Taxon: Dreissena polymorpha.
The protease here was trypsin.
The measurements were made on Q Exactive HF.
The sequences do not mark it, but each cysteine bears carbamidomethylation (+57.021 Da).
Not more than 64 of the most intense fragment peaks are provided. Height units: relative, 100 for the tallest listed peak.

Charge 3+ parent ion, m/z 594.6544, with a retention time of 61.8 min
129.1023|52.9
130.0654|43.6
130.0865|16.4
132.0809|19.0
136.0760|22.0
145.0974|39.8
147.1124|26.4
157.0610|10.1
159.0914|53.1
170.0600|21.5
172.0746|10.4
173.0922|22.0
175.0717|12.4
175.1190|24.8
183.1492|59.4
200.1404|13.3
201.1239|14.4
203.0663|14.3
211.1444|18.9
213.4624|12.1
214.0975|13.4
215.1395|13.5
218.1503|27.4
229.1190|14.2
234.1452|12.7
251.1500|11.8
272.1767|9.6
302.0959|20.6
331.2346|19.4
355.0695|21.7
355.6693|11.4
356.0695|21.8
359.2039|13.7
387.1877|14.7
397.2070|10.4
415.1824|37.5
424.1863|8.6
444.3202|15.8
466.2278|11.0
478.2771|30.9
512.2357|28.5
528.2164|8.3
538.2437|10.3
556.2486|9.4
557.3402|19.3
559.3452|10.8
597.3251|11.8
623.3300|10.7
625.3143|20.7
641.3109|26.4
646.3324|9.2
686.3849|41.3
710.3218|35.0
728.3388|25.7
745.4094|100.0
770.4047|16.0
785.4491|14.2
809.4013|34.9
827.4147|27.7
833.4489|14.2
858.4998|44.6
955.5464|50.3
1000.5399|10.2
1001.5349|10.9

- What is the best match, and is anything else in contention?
  TAAM(ox)HLSVPLGEDIIAK
Certainty: 0.99
Alternative assignments: none

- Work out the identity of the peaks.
  y1-H2O 129.10 | y1-NH3 130.09 | a2 145.10 | y1 147.11 | b2 173.09 | int(PL-CO) 183.15 | y2-H2O 200.14 | y2-NH3 201.12 | int(PL) 211.14 | y2 218.15 | int(DI) 229.12 | int(HL) 251.15 | int(GED) 302.10 | y3 331.23 | b7-H2O 2+ 355.67 | int(PLGE) 397.21 | int(LGED) 415.18 | y4 444.32 | y9 2+ 478.28 | int(PLGED) 512.24 | y5 559.35 | b6 641.31 | b7 728.34 | y7 745.41 | b8-H2O 809.40 | b8 827.41 | y8 858.50 | y9 955.55

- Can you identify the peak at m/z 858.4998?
  The signal at m/z 858.4998 corresponds to y8, namely the last 8 residues (LGEDIIAK), charge 1+.